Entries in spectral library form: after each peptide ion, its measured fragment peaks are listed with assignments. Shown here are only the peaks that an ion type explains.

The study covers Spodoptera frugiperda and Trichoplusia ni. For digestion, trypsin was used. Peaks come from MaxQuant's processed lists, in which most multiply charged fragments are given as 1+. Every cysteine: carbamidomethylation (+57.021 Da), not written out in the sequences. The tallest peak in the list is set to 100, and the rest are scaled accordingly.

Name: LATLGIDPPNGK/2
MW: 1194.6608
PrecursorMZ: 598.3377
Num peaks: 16
129.10 16 y1-H2O
130.09 13 y1-NH3
147.11 20 y1
157.13 14 a2
173.09 6 int(AT)
185.13 20 b2
187.14 21 int(TL-CO)
197.13 6 int(TL-H2O)
215.14 10 int(TL)
268.17 20 b3-H2O
286.18 15 b3
415.23 11 y4
495.26 6 y5-NH3
512.28 100 y5
627.31 5 y6
797.42 12 y8
Match confidence: 99%